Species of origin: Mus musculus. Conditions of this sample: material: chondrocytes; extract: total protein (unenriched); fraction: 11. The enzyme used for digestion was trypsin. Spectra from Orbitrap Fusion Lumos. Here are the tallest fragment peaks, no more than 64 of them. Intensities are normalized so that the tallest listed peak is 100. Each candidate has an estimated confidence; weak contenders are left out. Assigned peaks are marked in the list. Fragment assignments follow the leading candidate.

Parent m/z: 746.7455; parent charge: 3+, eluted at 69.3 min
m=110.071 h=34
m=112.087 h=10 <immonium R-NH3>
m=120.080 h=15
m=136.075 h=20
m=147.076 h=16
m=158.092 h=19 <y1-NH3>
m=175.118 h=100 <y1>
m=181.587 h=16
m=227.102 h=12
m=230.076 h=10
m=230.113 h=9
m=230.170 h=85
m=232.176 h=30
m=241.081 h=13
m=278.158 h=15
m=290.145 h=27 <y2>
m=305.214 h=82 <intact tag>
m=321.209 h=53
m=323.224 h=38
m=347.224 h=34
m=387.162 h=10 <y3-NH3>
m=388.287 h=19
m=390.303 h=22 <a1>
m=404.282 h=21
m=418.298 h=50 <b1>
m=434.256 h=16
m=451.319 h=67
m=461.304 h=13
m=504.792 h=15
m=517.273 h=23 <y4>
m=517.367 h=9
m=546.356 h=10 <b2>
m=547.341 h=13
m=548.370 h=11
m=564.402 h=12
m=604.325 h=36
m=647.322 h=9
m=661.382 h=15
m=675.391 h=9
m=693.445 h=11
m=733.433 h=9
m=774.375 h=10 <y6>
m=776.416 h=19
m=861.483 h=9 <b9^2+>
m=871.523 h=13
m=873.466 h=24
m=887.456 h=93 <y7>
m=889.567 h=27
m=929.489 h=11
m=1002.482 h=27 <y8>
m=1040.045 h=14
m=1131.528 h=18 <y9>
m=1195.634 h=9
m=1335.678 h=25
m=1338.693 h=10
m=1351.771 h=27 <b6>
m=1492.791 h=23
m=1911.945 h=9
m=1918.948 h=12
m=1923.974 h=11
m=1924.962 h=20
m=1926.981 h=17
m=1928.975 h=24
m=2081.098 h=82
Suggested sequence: (+304.21)-LQEK(+304.21)EDLQELNDR [99%]
Chemical formula: C83[13C]14H162N22[15N]4O33
Calculated mass: 2237.2149 Da
Bonds covered: 9 of 12
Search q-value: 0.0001
Protein match: Prelamin-A/C (Lmna, P48678)
Protein's organism: Mus musculus
Observed mass: 2237.215 Da
Residues the ladder does not order: E3-K4, Q8-E9, L10-N11